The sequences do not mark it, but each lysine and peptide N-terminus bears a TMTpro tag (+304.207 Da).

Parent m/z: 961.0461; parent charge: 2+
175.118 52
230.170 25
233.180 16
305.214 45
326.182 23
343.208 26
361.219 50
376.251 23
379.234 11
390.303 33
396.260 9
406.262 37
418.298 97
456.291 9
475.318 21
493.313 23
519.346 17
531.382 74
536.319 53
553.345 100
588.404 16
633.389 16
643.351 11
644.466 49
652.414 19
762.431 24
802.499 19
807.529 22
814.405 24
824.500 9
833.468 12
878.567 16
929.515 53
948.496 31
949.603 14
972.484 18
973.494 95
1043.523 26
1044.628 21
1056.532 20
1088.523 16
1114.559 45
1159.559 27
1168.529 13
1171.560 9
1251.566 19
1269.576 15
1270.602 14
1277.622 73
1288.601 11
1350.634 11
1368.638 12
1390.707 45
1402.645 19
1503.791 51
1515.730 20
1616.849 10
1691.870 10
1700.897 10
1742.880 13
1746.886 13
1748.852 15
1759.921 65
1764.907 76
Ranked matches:
- LLIYAASNQGSGVPAR [99%]
Mods: only the fixed ones; Molecular formula: C79[13C]7H142N22[15N]2O25; Monoisotopic mass: 1920.0754 Da; Precursor mass error: +1.2 ppm; Cleavages seen: 9 of 15; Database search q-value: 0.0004
Annotation: 175.118 y_1, 305.214 cleaved tag, 326.182 y_3-NH3, 343.208 y_3, 390.303 a_1, 418.298 b_1, 531.382 b_2, 643.351 y_7, 644.466 b_3, 807.529 b_4, 878.567 b_5, 949.603 b_6, 972.484 y_10, 1043.523 y_11, 1114.559 y_12, 1277.622 y_13, 1390.707 y_14, 1503.791 y_15

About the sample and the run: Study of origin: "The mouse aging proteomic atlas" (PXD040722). Sample source (organism): Mus musculus. Sample conditions: strain: C57BL/6J; genotype: wild type; mixed in run: ages 6, 15, 24 and 30 months. The sample was digested using trypsin. The instrument was Orbitrap Fusion Lumos.